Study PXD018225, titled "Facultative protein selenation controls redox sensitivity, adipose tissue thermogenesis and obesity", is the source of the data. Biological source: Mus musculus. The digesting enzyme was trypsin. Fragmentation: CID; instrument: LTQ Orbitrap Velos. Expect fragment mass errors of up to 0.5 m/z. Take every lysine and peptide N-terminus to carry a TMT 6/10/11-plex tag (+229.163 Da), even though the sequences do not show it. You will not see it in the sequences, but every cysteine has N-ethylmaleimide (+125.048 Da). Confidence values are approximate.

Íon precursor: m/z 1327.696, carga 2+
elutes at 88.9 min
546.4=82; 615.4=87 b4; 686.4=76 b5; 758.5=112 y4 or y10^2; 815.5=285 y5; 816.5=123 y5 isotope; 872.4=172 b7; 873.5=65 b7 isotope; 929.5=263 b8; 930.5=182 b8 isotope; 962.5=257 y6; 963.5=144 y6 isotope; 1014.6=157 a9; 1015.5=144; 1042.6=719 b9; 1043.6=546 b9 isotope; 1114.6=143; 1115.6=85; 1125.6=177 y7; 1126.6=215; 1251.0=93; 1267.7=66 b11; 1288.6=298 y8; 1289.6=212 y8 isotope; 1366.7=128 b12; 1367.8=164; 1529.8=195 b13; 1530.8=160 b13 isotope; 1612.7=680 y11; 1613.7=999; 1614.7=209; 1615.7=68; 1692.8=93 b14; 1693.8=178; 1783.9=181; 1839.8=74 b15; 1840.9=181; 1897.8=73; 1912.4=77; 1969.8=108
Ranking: {"QLGSAGEGLPQVYYFGPCGK": 0.99}
Mods: only the fixed ones; Elemental formula: C116[13C]8H186N26[15N]2O34S; Share of listed intensity explained: 64%; Backbone bonds with an ion: 10 of 19; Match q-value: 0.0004; Organism: Mus musculus; Neutral mass: 2653.377 Da; Residues whose order the peaks leave open: Q1-S4, G6-E7, P10-Q11, G16-K20